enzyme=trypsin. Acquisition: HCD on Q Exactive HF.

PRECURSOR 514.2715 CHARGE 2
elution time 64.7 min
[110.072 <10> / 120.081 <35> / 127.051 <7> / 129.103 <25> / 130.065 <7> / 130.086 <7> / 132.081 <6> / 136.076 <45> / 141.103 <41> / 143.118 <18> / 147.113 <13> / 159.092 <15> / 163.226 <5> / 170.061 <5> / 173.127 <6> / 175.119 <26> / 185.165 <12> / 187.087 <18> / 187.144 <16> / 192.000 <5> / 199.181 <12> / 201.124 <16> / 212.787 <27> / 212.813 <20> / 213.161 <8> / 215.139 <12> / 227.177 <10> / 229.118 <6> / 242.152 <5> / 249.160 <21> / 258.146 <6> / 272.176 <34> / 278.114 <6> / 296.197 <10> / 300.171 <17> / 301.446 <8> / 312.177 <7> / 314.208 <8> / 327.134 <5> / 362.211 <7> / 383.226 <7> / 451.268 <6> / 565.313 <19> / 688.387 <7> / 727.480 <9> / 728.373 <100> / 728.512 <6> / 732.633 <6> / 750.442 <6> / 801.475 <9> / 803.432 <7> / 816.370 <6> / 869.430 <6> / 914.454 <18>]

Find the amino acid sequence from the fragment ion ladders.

At charge 2+, a precursor m/z of 514.2715 gives a neutral mass of 1026.528 Da.

Series: y; read from: C-terminus; start: water plus a proton (19.018):
y1 175.119: +156.101 = R
y3 451.268: +276.149 = maybe L/I + Y; order not shown
y4 565.313: +114.045 = N
y5 728.373: +163.060 = Y
y6 914.454: +186.081 = W
Delta mass, final y ion to intact peptide (MH+): 113.08 = L/I

The steps fix LWYN[gap 276.149]R, where a mass stands for residues that they leave open. Leu and Ile weigh the same, so both are written L.

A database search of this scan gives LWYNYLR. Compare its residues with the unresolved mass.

The gap of 276.149 is YL, calculated 276.147.
Its calculated mass is 1026.529 Da, and the precursor gives 1026.528.

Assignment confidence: probable
Identified fragments: 136.076: Y immonium | 159.092: W immonium | 175.119: y1 | 272.176: a2 | 300.171: b2 | 451.268: y3 | 565.313: y4 | 728.373: y5 | 914.454: y6